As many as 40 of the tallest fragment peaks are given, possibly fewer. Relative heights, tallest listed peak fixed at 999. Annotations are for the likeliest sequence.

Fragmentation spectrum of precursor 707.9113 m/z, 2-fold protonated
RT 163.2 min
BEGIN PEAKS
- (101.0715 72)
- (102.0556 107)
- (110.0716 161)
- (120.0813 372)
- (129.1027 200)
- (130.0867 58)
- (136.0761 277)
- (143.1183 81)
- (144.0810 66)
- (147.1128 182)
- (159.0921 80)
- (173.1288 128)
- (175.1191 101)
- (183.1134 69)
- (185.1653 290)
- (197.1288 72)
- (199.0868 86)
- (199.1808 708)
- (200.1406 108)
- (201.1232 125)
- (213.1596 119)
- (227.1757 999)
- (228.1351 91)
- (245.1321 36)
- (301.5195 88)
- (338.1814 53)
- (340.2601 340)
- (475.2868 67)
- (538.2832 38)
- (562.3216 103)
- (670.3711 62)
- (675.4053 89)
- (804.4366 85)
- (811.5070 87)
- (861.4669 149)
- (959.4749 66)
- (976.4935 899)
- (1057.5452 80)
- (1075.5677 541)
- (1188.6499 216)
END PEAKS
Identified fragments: y1 147.1128; y4 475.2868; y5 562.3216; y6 675.4053; y7 804.4366; y8 861.4669; y9 976.4935; y10 1075.5677; y10++ 538.2832; y11 1188.6499; b2 227.1757; b3 340.2601; y1-H2O 129.1027; y1-NH3 130.0867; y9-NH3 959.4749; y10-H2O 1057.5452; a2 199.1808; int LS-CO 173.1288; int LS-H2O 183.1134; int LV-CO 185.1653; int NL-CO 200.1406; int LS 201.1232; int LV 213.1596; int NL 228.1351; immonium E 102.0556
Call: LLLVDGELSNLTK - 99%
Modifications: none | Molecular formula: C63H111N15O21 | Calculated mass: 1413.8079 Da | Error: +0.1 ppm | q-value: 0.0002 | Precursor neutral mass: 1413.808 Da | Order not shown by the fragments: N10-T12

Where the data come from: Proteins were cut into peptides with trypsin. Which instrument and fragmentation? Q Exactive and HCD.